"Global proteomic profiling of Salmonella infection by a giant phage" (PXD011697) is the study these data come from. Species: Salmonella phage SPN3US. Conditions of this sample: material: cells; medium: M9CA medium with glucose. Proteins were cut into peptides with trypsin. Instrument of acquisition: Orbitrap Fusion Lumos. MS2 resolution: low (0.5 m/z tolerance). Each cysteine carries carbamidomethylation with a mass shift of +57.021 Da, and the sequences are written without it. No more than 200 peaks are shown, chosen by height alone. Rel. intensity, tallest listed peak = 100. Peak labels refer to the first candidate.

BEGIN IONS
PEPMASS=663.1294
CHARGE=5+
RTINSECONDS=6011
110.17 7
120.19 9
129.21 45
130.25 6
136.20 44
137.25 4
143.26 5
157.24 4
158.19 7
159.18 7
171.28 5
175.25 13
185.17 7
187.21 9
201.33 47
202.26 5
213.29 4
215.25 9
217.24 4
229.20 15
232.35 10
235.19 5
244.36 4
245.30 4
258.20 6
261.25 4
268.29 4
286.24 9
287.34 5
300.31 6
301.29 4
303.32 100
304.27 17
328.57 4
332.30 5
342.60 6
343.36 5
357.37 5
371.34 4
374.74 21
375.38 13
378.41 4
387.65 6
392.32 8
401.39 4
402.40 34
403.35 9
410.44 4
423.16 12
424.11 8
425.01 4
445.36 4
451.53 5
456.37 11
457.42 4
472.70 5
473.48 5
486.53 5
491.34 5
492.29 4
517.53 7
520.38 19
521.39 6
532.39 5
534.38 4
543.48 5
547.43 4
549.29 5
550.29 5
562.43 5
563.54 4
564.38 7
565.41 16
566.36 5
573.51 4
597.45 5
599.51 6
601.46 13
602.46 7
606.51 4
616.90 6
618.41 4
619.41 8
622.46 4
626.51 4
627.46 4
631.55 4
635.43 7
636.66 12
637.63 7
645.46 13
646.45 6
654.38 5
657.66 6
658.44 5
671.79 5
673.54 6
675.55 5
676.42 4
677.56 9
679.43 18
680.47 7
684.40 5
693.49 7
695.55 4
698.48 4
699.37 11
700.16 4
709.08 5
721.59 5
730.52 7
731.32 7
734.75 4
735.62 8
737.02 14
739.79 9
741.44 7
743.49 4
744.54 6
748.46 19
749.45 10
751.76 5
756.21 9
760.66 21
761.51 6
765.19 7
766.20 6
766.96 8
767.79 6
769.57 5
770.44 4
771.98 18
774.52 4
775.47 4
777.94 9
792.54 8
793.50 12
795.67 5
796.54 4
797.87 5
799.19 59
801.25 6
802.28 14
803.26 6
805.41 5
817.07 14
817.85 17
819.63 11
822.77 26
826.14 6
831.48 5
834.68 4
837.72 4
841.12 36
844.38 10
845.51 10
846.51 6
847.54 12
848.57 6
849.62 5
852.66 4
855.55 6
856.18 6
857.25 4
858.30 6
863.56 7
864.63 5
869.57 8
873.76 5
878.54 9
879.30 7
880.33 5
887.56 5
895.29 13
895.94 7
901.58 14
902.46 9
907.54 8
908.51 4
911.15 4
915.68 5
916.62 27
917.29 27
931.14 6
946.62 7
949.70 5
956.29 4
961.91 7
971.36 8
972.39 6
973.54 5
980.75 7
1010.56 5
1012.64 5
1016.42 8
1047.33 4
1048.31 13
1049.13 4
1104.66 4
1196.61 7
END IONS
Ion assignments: immonium H = 110.17 | immonium F = 120.19 | immonium Y = 136.20 | y1 = 175.25 | a2 = 201.33 | y2-NH3 = 215.25 | b2 = 229.20 | y2 = 232.35 | y3-NH3 = 286.24 | y3 = 303.32 | b3 = 357.37 | b6^2 = 374.74 | y4 = 402.40 | y4 13C = 403.35 | y5 = 565.41 | y5 13C = 566.36 | b5 = 601.46 | y6 = 679.43 | y6 13C = 680.47 | y18^3 = 699.37 | y19^3 = 737.02 | b6 = 748.46 | b6 13C = 749.45 | y7 = 792.54 | y21^3 = 799.19 | b15^2 = 819.63 | y22^3 = 822.77 | b22^3 = 841.12 | b7 = 847.54 | b7 13C = 848.57 | y8 = 863.56 | y8 13C = 864.63 | b8-NH3 = 901.58 | b8-NH3 13C = 902.46 | y9 = 1010.56 | y18^2 = 1048.31
Peptide: DIKPFM[Oxidation]VADALADFSREEHLM[Oxidation]ALNYVAGR
Probability: 99%
Could also be: none found
PTMs: oxidation on M6 and oxidation on M21
Chemical formula: C146H227N39O45S2
Calculated mass: 3310.6115 Da
Mass error: -0.3 ppm
Backbone bonds with an ion: 18 of 28
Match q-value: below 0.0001